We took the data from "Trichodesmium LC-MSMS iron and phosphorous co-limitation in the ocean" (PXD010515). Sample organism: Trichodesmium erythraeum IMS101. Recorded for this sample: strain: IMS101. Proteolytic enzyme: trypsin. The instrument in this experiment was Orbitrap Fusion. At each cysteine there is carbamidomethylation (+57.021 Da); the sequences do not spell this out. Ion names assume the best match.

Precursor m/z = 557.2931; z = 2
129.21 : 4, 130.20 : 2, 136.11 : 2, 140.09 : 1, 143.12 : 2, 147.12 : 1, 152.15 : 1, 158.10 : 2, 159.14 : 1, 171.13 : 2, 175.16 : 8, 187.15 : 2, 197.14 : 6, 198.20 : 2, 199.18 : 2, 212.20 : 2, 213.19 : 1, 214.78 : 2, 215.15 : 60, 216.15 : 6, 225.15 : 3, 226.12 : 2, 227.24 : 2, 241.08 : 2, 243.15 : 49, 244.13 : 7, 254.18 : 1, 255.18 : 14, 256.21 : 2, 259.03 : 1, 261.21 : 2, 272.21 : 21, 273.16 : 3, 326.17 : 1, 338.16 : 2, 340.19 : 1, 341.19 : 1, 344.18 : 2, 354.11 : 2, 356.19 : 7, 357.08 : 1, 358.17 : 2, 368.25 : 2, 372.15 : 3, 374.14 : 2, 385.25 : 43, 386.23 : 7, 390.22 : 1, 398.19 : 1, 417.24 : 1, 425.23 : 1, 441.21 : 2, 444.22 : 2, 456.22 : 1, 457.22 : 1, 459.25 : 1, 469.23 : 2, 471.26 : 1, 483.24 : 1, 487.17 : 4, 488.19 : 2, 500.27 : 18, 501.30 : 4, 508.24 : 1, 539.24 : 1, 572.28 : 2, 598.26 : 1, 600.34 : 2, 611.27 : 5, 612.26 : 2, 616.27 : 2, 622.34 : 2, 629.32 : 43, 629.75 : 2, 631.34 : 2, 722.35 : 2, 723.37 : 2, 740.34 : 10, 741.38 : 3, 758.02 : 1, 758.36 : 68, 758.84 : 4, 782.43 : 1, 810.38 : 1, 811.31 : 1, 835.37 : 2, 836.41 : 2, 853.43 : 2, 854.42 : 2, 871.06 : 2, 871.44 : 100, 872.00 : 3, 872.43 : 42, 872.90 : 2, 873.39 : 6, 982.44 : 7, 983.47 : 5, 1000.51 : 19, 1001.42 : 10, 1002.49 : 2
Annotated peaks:
y3: 385.25
y4: 500.27
y5: 629.32
y6: 758.36
y7: 871.44
y6-H2O: 740.34
y7-H2O: 853.43
y7-NH3: 854.42
y8-NH3: 983.47
internal DLP: 326.17
y7 isotope: 872.43
Peptide call: LELEEDLPR, 0.99
Mods: none; Elemental formula: C48H80N12O18; Calculated monoisotopic mass: 1112.5714 Da; Mass error: +0.3 ppm; Bonds covered: 5 of 8; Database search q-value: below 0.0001; Source protein: RuBisCO accumulation factor 1 (raf1, Q10XM9); Location: 224-232; Neutral mass: 1112.572 Da; Stretches of unproven order: L1-E2, L7-R9